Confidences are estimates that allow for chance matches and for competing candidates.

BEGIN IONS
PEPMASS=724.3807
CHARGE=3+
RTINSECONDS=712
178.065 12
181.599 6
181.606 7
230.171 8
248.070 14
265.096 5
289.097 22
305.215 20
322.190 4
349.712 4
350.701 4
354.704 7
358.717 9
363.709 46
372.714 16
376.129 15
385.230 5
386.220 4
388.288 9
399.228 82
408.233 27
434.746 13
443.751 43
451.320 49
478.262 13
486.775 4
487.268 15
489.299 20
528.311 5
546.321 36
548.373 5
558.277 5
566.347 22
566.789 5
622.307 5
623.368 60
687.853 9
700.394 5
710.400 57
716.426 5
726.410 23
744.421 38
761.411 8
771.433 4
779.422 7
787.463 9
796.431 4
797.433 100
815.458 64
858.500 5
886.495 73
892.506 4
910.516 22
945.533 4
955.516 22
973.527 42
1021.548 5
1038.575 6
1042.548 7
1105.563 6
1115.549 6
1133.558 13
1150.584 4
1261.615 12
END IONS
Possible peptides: {"(+304.21)-PSGPTAASC(+57.02)QLSSGDK(+304.21)": "99%"}
PTMs: a TMTpro tag on the N-terminus, carbamidomethylation on C9 and a TMTpro tag on K16 | Chemical formula: C78[13C]14H153N21[15N]4O32S | Error: +0.8 ppm | Share of listed intensity explained: 66% | Cleavages seen: 13 of 15 | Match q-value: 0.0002 | From protein: Nuclear pore complex protein Nup214 (Nup214, Q80U93) | Position in protein: 1180-1195 | Residues the ladder does not order: P1-S2, P4-T5
What each peak is:
  797.433 y5
  886.495 b7
  815.458 b6
  623.368 y3
  710.400 y4
  451.320 y1
  973.527 b8
  744.421 b5
  546.321 b3
  726.410 b5-H2O
  910.516 y6
  955.516 b8-H2O
  289.097 int C(+57.02)Q
  566.347 y2
  489.299 b2
  305.215 whole tag
  376.129 int SC(+57.02)Q
  248.070 int SC(+57.02)
  1133.558 b9
  1261.615 b10
  787.463 a6
  779.422 y5-H2O
  1115.549 b9-H2O
  1038.575 y7
  1105.563 a9
  858.500 a7
  528.311 b3-H2O
  716.426 a5
  1021.548 y7-NH3
  945.533 a8
  892.506 y6-H2O

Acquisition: The sample originates from Mus musculus. The sample: multiplex: pooled TMTpro-16plex channels of mixed experimental conditions. Digestion enzyme: trypsin. Instrument: Orbitrap Eclipse; fragmentation: HCD.